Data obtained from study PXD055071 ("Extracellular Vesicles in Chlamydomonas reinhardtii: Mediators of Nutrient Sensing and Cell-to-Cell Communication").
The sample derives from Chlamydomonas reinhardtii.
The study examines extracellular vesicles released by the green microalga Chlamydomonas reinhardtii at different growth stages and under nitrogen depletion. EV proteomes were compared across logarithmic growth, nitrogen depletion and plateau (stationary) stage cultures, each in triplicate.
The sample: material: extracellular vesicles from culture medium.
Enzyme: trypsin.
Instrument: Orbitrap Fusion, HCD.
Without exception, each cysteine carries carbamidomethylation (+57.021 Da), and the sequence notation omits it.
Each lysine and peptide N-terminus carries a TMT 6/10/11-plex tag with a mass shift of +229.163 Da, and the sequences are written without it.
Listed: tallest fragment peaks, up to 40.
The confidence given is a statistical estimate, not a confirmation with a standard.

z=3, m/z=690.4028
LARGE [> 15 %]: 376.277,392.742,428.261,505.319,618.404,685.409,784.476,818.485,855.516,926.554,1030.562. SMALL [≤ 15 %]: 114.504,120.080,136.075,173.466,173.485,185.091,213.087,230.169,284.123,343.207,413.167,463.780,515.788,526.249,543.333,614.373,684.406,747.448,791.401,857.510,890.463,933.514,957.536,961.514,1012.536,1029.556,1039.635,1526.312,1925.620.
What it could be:
1. AELAAVAALPDAELEK (99%)
Mods: only the fixed ones; Chemical formula: C87[13C]8H159N19[15N]2O29; Share of listed intensity explained: 79%; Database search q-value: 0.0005; Protein match: Alanine--tRNA ligase (CHLRE_02g143200v5, A0A2K3E3Y9); Position in protein: 978-993; Species: Chlamydomonas reinhardtii; Measured neutral mass: 2068.187 Da; Order taken from the database: A1-L3
Fragment ions: 185.091: int. PD-CO | 213.087: int. PD | 230.169: whole tag | 284.123: int. PDA | 376.277: y1 | 413.167: int. PDAE | 505.319: y2 | 515.788: y7 2+ | 526.249: int. PDAEL | 543.333: b3 | 614.373: b4 | 618.404: y3 | 684.406: parent-H2O 3+ | 685.409: b5 | 747.448: y4 | 784.476: b6 | 818.485: y5 | 855.516: b7 | 926.554: b8 | 933.514: y6 | 1030.562: y7 | 1039.635: b9